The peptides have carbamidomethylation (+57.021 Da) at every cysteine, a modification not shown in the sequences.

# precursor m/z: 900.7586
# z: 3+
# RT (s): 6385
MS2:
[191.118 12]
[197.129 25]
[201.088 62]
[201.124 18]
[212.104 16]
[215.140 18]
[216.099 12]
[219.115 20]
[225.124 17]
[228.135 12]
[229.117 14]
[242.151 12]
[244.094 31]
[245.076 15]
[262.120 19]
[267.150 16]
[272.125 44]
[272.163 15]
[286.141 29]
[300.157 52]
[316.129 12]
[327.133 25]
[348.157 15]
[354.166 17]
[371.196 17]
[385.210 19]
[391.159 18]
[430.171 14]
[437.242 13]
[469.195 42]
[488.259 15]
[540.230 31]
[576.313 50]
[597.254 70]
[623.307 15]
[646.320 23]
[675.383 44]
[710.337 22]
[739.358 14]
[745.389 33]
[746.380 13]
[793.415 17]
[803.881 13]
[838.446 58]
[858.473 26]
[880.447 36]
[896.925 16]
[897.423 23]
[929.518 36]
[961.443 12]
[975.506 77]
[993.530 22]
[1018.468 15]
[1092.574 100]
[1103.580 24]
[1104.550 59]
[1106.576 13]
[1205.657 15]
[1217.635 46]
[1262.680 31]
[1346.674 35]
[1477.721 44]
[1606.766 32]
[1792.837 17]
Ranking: {"VAEAFFNEWEMELEHYVSNSLR": "99%"}
Calculated monoisotopic mass: 2699.2326 Da
Precursor mass error: +7.9 ppm
Cleavages seen: 14 of 21
Neutral mass: 2699.254 Da
Peak identities: 576.313 y5, 675.383 y6, 838.446 y7, 975.506 y8, 488.259 y8^2, 1104.550 y9, 1217.635 y10, 1346.674 y11, 1477.721 y12, 739.358 y12^2, 1606.766 y13, 803.881 y13^2, 1792.837 y14, 896.925 y14^2, 961.443 y15^2, 1018.468 y16^2, 300.157 b3, 371.196 b4, 272.163 a3, 272.125 internal AEA, 348.157 internal EAF, 430.171 internal NEW, 897.423 y14^2 13C

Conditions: The study covers Candidatus Kuenenia stuttgartensis and Candidatus Brocadia sapporoensis. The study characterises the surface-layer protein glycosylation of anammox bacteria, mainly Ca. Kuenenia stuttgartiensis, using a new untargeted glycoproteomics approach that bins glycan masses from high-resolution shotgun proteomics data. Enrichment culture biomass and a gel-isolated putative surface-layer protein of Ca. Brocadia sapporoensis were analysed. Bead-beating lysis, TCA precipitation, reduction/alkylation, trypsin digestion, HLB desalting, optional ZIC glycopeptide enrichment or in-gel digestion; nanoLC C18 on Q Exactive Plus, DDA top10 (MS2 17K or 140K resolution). enzyme=trypsin. MS2 fragmentation method: HCD.